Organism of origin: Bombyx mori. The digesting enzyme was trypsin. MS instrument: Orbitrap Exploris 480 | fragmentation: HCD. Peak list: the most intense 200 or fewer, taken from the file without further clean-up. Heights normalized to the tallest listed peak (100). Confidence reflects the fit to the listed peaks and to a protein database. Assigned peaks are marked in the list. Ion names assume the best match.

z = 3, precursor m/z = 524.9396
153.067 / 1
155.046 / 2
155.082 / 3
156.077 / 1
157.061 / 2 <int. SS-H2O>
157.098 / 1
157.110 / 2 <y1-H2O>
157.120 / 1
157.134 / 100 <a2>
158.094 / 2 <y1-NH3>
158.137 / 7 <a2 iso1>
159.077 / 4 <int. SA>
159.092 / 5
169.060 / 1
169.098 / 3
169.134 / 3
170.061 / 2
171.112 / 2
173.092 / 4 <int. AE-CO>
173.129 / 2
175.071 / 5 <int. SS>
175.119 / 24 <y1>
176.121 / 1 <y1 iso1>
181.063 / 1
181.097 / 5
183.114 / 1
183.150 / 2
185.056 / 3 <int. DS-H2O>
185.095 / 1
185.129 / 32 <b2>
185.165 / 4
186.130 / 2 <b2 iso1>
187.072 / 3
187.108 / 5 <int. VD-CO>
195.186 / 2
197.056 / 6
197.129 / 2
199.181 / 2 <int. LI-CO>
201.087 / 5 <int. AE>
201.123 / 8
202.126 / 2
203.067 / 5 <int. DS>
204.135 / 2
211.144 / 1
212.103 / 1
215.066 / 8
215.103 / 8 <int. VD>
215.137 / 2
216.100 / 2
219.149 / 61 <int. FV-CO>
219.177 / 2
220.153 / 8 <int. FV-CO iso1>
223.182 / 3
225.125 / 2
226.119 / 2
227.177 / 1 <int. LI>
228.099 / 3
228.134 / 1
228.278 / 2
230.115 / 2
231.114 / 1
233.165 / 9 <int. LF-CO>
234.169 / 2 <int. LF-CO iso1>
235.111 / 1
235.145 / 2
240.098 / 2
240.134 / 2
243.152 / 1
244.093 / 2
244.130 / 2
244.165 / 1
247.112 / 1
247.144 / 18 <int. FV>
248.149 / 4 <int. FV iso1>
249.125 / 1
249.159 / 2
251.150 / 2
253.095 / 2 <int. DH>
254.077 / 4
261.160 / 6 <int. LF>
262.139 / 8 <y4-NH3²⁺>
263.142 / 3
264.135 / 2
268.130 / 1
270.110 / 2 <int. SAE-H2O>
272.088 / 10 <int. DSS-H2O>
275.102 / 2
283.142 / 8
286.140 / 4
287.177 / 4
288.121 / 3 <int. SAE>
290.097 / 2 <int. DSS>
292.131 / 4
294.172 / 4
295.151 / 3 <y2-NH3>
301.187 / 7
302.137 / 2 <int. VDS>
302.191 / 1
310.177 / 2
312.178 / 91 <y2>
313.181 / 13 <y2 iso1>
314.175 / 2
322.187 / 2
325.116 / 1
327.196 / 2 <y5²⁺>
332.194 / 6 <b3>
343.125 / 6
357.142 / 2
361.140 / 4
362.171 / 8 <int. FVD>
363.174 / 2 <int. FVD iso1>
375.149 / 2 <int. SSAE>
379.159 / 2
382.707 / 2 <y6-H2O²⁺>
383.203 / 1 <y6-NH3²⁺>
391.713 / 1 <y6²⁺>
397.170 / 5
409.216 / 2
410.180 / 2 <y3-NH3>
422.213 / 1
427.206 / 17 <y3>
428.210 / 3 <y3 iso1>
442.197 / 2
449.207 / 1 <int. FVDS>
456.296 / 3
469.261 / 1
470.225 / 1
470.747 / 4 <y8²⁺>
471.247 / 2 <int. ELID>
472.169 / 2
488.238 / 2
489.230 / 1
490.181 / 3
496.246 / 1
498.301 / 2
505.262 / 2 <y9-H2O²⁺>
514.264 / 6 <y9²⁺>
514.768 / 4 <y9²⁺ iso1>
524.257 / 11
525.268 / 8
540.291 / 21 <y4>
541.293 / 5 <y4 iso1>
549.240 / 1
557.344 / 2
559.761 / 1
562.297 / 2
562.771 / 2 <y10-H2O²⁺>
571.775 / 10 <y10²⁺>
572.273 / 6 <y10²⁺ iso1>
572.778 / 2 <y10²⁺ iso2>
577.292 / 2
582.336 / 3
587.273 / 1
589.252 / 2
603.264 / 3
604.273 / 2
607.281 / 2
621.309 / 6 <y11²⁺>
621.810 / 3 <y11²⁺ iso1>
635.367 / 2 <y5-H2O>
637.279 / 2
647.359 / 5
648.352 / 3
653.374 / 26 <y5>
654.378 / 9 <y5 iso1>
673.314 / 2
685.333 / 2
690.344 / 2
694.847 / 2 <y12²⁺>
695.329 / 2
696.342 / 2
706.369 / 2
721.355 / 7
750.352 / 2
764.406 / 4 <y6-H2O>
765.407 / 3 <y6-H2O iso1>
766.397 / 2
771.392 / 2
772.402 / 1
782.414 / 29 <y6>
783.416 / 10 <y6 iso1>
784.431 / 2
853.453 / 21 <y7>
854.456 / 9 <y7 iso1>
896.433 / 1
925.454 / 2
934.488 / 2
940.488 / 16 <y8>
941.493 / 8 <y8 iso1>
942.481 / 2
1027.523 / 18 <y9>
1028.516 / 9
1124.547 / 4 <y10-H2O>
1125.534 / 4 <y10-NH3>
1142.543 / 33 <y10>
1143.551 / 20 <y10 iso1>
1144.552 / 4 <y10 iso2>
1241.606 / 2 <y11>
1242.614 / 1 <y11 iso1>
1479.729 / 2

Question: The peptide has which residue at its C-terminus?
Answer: Arginine (R).

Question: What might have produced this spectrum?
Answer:
* ALFVDSSAELIDHR (confidence 0.99)

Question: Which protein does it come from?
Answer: 26S proteasome non-ATPase regulatory subunit 1 (A0A8R2AM35), residues 115 to 128.

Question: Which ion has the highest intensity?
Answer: The peak at m/z 157.134 belongs to a2, i.e. the first 2 residues (AL), charge 1+, minus CO.

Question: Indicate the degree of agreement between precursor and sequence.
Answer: By calculation the m/z is 524.9387, which means an error of +1.7 ppm.

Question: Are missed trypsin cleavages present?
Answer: Missed cleavages: none.